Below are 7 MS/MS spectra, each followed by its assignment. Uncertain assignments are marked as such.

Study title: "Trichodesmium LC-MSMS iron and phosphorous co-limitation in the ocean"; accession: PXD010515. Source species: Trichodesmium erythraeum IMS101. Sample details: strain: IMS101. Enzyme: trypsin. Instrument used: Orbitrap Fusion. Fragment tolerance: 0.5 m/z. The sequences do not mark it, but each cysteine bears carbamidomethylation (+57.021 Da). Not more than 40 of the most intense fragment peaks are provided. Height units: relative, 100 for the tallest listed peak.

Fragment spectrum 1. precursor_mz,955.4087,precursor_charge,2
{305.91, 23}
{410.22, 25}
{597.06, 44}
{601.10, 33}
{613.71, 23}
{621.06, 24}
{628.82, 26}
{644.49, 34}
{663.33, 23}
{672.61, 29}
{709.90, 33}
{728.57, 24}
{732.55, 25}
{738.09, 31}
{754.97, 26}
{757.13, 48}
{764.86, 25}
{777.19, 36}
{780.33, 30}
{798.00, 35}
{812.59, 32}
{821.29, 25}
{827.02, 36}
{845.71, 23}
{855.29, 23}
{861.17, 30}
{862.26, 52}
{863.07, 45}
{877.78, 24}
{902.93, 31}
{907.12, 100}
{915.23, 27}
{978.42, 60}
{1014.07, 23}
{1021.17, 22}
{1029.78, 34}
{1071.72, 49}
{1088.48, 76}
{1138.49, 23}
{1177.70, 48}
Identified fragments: no assignments
Suggested sequence: no reliable match

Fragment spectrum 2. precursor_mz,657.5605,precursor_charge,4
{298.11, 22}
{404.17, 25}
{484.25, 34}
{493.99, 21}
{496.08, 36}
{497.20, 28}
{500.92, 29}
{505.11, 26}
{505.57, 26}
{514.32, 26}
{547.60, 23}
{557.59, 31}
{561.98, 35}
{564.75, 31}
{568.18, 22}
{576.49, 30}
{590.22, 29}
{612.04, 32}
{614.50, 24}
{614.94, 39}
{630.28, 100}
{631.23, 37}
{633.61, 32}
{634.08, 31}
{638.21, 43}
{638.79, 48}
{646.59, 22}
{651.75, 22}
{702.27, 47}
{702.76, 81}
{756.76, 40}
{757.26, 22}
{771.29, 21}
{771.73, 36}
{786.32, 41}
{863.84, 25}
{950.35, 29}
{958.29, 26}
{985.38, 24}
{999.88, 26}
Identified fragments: no assignments
Suggested sequence: no confident match

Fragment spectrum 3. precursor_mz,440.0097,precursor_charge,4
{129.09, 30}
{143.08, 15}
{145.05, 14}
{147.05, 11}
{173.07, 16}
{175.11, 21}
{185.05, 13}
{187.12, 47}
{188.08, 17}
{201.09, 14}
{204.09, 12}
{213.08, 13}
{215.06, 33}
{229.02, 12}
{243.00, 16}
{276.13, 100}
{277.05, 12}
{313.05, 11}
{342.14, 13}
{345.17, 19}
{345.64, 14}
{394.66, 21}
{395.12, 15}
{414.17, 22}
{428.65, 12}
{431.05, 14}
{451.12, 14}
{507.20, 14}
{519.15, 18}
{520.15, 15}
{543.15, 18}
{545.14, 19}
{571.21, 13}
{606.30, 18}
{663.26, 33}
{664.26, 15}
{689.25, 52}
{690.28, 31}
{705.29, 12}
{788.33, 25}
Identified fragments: 175.11 is y_1; 276.13 is y_2; 345.17 is y_6 2+; 394.66 is y_7 2+; 428.65 is b_8 2+; 451.12 is y_8 2+; 519.15 is y_4; 689.25 is y_6; 690.28 is y_6 M+1; 788.33 is y_7
Suggested sequence: IKVGETVELVGIKDTR (strong, 90%)
Intensity explained: 37%
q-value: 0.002
Order not shown by the fragments: I1-E8, G11-I12, K13-D14

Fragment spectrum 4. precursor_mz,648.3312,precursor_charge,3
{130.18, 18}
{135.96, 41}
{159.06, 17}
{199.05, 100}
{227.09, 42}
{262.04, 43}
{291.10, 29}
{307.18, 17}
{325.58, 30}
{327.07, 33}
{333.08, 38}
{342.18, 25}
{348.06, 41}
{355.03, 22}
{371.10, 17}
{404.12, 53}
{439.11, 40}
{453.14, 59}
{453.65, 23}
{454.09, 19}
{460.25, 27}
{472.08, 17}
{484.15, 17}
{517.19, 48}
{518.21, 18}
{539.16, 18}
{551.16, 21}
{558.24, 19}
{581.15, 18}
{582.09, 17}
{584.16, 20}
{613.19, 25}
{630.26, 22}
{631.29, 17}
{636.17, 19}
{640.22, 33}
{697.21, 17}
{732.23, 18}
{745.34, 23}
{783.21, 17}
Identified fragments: no assignments
Suggested sequence: unknown

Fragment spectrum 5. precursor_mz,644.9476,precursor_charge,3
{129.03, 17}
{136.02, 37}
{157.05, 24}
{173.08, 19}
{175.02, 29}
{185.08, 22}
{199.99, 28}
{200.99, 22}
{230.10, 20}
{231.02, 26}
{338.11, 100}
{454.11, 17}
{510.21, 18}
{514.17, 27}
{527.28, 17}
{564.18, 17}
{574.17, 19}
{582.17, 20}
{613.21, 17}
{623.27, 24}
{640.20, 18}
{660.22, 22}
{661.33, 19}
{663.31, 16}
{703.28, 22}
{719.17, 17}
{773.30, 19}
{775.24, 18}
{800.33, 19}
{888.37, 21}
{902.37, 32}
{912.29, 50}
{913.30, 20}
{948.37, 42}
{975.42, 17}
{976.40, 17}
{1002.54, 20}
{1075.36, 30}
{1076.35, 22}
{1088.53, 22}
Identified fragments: 136.02 is Imm-Y; 157.05 is y_1-H2O; 175.02 is y_1; 338.11 is y_2; 703.28 is b_7-H2O; 912.29 is y_6; 913.30 is y_6 M+1; 1075.36 is y_7; 1076.35 is y_7 M+1
Suggested sequence: QFTTEGGHYSWWDYR (weak, 60%)

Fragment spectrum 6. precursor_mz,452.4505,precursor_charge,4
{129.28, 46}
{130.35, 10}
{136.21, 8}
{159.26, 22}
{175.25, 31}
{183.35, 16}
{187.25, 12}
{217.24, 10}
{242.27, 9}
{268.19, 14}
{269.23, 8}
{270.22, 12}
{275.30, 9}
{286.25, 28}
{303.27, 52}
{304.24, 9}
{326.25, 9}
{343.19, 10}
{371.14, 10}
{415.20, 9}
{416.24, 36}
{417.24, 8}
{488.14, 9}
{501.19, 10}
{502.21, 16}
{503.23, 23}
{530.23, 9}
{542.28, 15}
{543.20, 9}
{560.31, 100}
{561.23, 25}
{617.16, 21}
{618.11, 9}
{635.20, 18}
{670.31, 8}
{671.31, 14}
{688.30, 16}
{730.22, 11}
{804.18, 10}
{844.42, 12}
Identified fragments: no assignments
Suggested sequence: unassigned

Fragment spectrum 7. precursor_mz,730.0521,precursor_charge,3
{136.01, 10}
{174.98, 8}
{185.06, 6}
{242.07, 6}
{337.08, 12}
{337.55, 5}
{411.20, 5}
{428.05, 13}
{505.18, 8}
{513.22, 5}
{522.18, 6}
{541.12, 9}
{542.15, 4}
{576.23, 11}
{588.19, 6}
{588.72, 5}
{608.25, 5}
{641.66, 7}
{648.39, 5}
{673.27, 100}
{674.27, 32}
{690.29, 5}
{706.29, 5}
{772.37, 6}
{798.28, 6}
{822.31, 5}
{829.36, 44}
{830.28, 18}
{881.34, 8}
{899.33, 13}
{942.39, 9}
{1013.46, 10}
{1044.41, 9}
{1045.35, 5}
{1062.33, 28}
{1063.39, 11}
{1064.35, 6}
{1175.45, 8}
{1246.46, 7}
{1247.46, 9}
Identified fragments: no assignments
Suggested sequence: unknown